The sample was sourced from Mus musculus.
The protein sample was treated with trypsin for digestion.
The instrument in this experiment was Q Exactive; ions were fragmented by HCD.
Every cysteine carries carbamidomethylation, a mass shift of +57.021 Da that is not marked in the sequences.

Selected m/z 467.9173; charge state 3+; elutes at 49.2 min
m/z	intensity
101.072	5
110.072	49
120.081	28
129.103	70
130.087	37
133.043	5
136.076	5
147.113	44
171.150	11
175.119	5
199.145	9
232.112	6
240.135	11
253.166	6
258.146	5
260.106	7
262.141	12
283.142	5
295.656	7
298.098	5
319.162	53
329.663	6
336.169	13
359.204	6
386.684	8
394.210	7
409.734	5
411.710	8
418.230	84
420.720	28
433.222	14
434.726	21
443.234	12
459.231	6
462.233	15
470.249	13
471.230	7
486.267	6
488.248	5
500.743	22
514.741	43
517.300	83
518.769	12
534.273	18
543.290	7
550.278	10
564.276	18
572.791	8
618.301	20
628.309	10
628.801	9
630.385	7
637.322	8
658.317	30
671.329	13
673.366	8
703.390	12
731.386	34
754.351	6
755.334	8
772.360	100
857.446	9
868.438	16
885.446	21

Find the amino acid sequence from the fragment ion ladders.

Precursor: m/z 467.9173; charge: 3+; neutral mass: 1400.730 Da.

y series, read from the C-terminus, starting from water plus a proton (19.018):
y1 147.113: +128.095 = K
y2 262.141: +115.028 = D
y3 319.162: +57.021 = G
y4 418.230: +99.068 = V
y5 517.300: +99.070 = V
y6 630.385: +113.085 = L/I
What remains between the final y ion and the whole peptide (MH+)? 771.35 = an unread stretch

b ions, from the N-terminus, starting at a proton (1.007):
b(n) 486.267: +485.260 = an unread stretch
b(n) 543.290: +57.023 = G
b(n) 658.317: +115.027 = D
b(n) 772.360: +114.043 = N
b(n) 885.446: +113.086 = L/I

From these steps alone: (485.260 Da)GDNLVVGDK. Read L as L or I.

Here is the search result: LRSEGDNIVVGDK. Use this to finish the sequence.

Gap 485.260 -> LRSE (485.260)
Its calculated mass is 1400.726 Da, and the precursor gives 1400.730.

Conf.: almost certain, 99%
Explained peaks: y_1-H2O+ = 129.103, y_1-NH3+ = 130.087, y_1+ = 147.113, internal VV-CO = 171.150, internal VV = 199.145, b_2-NH3+ = 253.166, y_2+ = 262.141, y_3+ = 319.162, b_6++ = 329.663, b_7++ = 386.684, y_4+ = 418.230, b_4+ = 486.267, y_5+ = 517.300, b_5+ = 543.290, y_6+ = 630.385, b_6+ = 658.317, b_7-H2O+ = 754.351, b_7-NH3+ = 755.334, b_7+ = 772.360, a_8+ = 857.446, b_8+ = 885.446
Apparently also in the isolation window: NAREFLHCVQK, 3+, precursor 467.91. Ions: b_4+ = 471.230, y_4+ = 534.273, b_5+ = 618.301, y_5+ = 671.329, b_6+ = 731.386